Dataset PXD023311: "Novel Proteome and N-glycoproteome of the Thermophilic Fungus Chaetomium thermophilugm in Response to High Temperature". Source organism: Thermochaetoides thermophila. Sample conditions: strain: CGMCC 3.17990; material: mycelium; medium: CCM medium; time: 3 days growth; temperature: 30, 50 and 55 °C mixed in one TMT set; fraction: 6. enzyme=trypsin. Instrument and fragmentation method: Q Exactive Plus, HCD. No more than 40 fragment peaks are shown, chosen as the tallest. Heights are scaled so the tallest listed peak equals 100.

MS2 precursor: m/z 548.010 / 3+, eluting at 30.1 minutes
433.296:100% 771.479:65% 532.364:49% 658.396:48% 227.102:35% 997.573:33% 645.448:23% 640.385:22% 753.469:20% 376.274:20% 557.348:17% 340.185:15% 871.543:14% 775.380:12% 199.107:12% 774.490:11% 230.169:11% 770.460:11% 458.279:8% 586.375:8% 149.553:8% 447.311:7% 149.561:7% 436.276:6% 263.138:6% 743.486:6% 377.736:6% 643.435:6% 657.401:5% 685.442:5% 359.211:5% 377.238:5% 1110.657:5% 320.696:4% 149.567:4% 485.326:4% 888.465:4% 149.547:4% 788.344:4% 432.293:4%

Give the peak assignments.
ion	m/z
y1 +K[+229.1629]	376.274
y2 +G	433.296
y3 +V	532.364
y4 +L	645.448
y5 +E	774.490
y6 +P	871.543
y6 2+	436.276
b1 +[+229.1629]-E	359.211
b2 +V	458.279
b3 +V	557.348
b4 +T	658.396
b5 +L	771.479
b7 +PE	997.573
b8 +L	1110.657
b4-H2O	640.385
b5-H2O	753.469
a5	743.486
int. PE-CO	199.107
int. PE	227.102
int. LPE	340.185
whole tag	230.169

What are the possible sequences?
[+229.1629]-EVVTLPELVGK[+229.1629]
ID confidence: 0.99